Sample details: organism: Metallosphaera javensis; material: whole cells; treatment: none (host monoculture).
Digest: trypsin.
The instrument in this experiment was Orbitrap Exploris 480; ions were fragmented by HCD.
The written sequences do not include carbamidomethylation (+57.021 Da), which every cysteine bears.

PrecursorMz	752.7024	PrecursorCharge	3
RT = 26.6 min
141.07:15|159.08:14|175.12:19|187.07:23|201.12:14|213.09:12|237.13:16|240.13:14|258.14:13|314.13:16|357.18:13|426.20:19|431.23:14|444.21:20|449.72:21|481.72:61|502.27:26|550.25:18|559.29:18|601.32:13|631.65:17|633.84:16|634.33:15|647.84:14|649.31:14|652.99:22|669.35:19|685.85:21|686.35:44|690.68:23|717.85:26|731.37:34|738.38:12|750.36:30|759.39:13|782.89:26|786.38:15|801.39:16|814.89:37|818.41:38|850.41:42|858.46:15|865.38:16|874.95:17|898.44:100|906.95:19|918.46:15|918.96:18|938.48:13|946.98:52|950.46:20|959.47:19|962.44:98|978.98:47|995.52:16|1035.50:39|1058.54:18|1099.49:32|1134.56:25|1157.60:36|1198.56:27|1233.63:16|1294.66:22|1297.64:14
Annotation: 175.12 = y1 +R, 750.36 = y7, 865.38 = y8 +D, 962.44 = y9 +P, 481.72 = y9^2+, 1099.49 = y10 +H, 550.25 = y10^2+, 1198.56 = y11 +V, 1297.64 = y12 +V, 717.85 = y13^2+ +H, 786.38 = y14^2+ +H, 814.89 = y15^2+ +G, 850.41 = y16^2+ +A, 906.95 = y17^2+ +L, 950.46 = y18^2+ +S, 978.98 = y19^2+ +G, 652.99 = y19^3+, 690.68 = y20^3+ +I, 187.07 = b2 +AD, 357.18 = b4 +IG, 444.21 = b5 +S, 959.47 = b10, 1058.54 = b11 +V, 1157.60 = b12 +V, 1294.66 = b13 +H, 647.84 = b13^2+, 686.35 = y7-64, 801.39 = y8-64, 449.72 = y9-64^2+, 1035.50 = y10-64, 1134.56 = y11-64, 1233.63 = y12-64, 685.85 = y13-64^2+, 782.89 = y15-64^2+, 818.41 = y16-64^2+, 874.95 = y17-64^2+, 898.44 = y17-17^2+, 918.46 = y18-64^2+, 946.98 = y19-64^2+, 426.20 = b5-18, 159.08 = a2, 731.37 = prec-64^3+, 201.12 = internal-SL, 213.09 = internal-PD, 237.13 = internal-HV, 240.13 = internal-IGS-18, 258.14 = internal-IGS, 314.13 = internal-PDT, 918.96 = y18-64^2+ M+1
Top hit: ADIGSLAGHHVVHPDTM(ox)AAANR
Certainty: 0.99
PTMs: oxidation on M17 | Theoretical neutral mass: 2255.0865 Da | Explained intensity: 85% | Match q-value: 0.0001 | Neutral mass: 2255.085 Da